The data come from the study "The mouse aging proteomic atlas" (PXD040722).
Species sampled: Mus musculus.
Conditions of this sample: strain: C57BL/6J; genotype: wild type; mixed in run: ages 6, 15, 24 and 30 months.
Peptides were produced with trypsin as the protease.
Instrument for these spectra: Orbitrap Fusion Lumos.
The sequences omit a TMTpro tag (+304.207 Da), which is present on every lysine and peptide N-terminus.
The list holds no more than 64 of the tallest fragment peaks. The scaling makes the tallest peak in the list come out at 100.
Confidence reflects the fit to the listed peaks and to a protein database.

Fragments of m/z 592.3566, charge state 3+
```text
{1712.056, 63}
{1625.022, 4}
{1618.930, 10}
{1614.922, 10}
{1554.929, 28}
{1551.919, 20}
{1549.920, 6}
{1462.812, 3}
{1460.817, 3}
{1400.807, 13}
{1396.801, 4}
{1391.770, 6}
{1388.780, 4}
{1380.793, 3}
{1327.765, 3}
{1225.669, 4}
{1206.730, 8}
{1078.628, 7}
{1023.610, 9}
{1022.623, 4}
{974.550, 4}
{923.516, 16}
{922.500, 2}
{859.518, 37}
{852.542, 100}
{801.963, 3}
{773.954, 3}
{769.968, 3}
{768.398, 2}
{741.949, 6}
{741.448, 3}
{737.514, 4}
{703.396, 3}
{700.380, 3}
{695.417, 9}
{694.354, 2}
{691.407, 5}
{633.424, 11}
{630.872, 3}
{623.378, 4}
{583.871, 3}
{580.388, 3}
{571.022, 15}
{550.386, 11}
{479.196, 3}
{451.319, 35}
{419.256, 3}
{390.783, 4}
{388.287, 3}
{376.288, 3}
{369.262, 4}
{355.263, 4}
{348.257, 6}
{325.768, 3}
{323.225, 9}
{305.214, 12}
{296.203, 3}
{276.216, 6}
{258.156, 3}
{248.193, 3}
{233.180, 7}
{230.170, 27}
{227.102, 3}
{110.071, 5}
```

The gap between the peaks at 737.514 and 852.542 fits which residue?
The distance between the peaks is 115.028, which fits the residue mass of aspartate (D), 115.027.

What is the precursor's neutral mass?
1774.048 Da = 3 × (m/z − 1.00728).

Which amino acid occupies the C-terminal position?
Lysine [K].

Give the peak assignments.
| m/z | ion |
|---|---|
| 451.319 | y1 +K |
| 550.386 | y2 +V |
| 923.516 | y5 +PEM[+15.9949] |
| 737.514 | b1 +K |
| 369.262 | b1^2 |
| 852.542 | b2 +D |
| 1078.628 | b4 +PE |
| 1225.669 | b5 +M[+15.9949] |
| 633.424 | y3-CH4SO |
| 859.518 | y5-CH4SO |
| 974.550 | y6-CH4SO |
| 571.022 | prec-CH4SO^3 |
| 305.214 | whole tag |

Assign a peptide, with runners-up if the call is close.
{"KDPEM[+15.9949]VK": "98%"}

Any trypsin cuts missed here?
Missed sites: 1, after K1.

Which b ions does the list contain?
b1, b2, b4 and b5.

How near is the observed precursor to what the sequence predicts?
From the calculated m/z, 592.3566, an error of 0.0 ppm follows.